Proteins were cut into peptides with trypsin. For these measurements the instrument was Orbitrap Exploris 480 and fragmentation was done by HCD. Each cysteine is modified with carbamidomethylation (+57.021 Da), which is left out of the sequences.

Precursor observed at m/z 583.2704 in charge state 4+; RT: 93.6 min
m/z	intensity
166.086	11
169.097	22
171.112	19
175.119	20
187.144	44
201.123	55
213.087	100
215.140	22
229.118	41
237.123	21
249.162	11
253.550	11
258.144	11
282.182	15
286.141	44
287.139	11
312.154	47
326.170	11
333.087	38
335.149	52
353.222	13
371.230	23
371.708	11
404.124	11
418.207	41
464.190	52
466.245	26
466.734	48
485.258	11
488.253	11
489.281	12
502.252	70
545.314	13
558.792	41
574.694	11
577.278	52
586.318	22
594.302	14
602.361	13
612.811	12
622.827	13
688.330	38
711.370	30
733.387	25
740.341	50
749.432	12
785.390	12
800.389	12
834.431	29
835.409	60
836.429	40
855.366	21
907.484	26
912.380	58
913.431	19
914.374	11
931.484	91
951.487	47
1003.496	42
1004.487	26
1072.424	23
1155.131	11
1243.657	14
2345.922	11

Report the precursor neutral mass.
2329.052 Da. Working: subtract the proton mass 1.00728 from the m/z, then multiply by 4.

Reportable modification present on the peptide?
No, nothing to report.

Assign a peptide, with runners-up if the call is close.
WHGHAVFPALAACGDYLECR
Certainty: 0.99

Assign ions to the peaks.
175.12	y1
282.18	internal-PAL
333.09	internal-CGD
335.15	y2
353.22	internal-PALA
404.12	internal-ACGD
418.21	b7++
464.19	y3
466.73	b8++
502.25	b9++
558.79	b10++
577.28	y4
594.30	b11++
688.33	b6
740.34	y5
835.41	b7
855.37	y6
912.38	y7
1003.50	b9
1072.42	y8